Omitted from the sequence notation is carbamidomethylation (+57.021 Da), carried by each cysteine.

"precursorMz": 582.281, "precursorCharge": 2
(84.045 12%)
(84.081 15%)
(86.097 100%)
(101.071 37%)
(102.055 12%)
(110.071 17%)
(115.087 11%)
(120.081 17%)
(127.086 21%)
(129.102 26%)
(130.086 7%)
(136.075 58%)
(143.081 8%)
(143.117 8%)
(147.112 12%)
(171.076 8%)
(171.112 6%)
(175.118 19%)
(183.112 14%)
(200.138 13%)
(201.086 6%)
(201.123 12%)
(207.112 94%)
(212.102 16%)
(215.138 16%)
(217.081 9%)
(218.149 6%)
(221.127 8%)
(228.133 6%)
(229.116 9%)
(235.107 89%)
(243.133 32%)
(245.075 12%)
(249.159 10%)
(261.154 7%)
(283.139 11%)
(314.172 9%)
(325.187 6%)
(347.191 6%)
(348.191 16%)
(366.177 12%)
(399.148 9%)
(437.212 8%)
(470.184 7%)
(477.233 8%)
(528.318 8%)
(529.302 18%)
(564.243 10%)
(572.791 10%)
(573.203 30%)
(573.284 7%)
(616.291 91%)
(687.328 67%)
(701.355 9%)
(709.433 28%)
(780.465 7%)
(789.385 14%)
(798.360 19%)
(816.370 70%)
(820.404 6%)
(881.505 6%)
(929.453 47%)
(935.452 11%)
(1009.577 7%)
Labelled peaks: immonium E-18 at 84.045, immonium K-17 at 84.081, immonium L/I at 86.097, immonium E at 102.055, y1-18 at 129.102, y1-17 at 130.086, immonium Y at 136.075, y1 at 147.112, y2-18 at 200.138, EA internal at 201.086, y2-17 at 201.123, a2 at 207.112, IE-28 internal at 215.138, DE-28 internal at 217.081, y2 at 218.149, b2 at 235.107, IE internal at 243.133, DE internal at 245.075, IEA internal at 314.172, y3 at 347.191, b3 at 348.191, PGDE internal at 399.148, PGDEA internal at 470.184, b4 at 477.233, y6 at 616.291, y7 at 687.328, y8-18 at 798.360, y8 at 816.370, y9 at 929.453
Peptide matches: {"AYIEAPGDEAK": 0.99}
Molecular formula: C51H78N12O19; Calculated monoisotopic mass: 1162.5506 Da; Intensity explained: 67%; Bonds covered: 7 of 10; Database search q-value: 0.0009; Termini: one end was not made by the enzyme; Stretches of unproven order: A1-Y2, P6-D8

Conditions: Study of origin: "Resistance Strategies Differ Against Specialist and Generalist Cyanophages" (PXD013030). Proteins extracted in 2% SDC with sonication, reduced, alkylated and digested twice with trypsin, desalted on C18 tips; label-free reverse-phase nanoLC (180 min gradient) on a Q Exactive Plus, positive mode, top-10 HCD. Sample conditions: organism: Synechococcus; treatment: cyanophage infection. The peptides result from digestion with trypsin. Precursors were fragmented using HCD.